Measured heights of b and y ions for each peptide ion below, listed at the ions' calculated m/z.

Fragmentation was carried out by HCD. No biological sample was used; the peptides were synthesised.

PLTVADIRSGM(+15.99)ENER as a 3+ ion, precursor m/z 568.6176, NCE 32
1. (175.119 8) (y1)
2. (211.144 24) (b2)
3. (312.192 11) (b3)
4. (411.260 2) (b4)
5. (418.204 4) (y3)
6. (497.722 1) (y8^2)
7. (554.264 71) (y9^2)
8. (579.303 4) (b11^2)
9. (597.324 4) (b6)
10. (611.778 6) (y10^2)
11. (647.296 20) (y11^2)
12. (696.830 20) (y12^2)
13. (747.354 100) (y13^2)
14. (803.896 41) (y14^2)
15. (838.336 2) (y7)

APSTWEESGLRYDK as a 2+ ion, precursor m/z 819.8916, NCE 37
1. (147.113 18) (y1)
2. (169.097 55) (b2)
3. (256.129 19) (b3)
4. (262.140 9) (y2)
5. (357.177 10) (b4)
6. (425.203 19) (y3)
7. (581.304 11) (y4)
8. (641.807 6) (y10^2)
9. (692.331 19) (y11^2)
10. (694.388 6) (y5)
11. (735.847 4) (y12^2)
12. (751.410 23) (y6)
13. (784.373 18) (y13^2)
14. (838.442 66) (y7)
15. (967.484 76) (y8)
16. (1096.527 100) (y9)
17. (1214.580 3) (b11)
18. (1282.606 61) (y10)
19. (1383.654 33) (y11)
20. (1470.686 61) (y12)

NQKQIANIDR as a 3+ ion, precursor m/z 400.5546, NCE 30
1. (175.119 48) (y1)
2. (290.146 25) (y2)
3. (371.204 13) (b3)
4. (403.230 29) (y3)
5. (499.262 25) (b4)
6. (517.273 100) (y4)
7. (588.310 40) (y5)
8. (612.346 4) (b5)
9. (701.394 5) (y6)
10. (829.453 4) (y7)

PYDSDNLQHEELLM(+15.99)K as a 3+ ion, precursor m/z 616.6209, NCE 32
1. (147.113 53) (y1)
2. (261.123 63) (b2)
3. (294.148 81) (y2)
4. (376.150 50) (b3)
5. (407.232 32) (y3)
6. (458.234 31) (y7^2)
7. (463.182 7) (b4)
8. (520.316 19) (y4)
9. (522.263 2) (y8^2)
10. (535.731 9) (b9^2)
11. (578.209 25) (b5)
12. (578.805 9) (y9^2)
13. (600.252 17) (b10^2)
14. (635.827 26) (y10^2)
15. (649.359 21) (y5)
16. (664.773 72) (b11^2)
17. (692.252 38) (b6)
18. (721.315 44) (b12^2)
19. (736.856 45) (y12^2)
20. (777.857 6) (b13^2)
21. (778.401 28) (y6)
22. (794.370 100) (y13^2)
23. (805.336 12) (b7)
24. (875.901 84) (y14^2)
25. (915.460 54) (y7)
26. (933.395 8) (b8)
27. (1043.519 18) (y8)
28. (1070.454 3) (b9)
29. (1156.603 5) (y9)
30. (1270.646 3) (y10)
31. (1328.539 4) (b11)
32. (1441.623 7) (b12)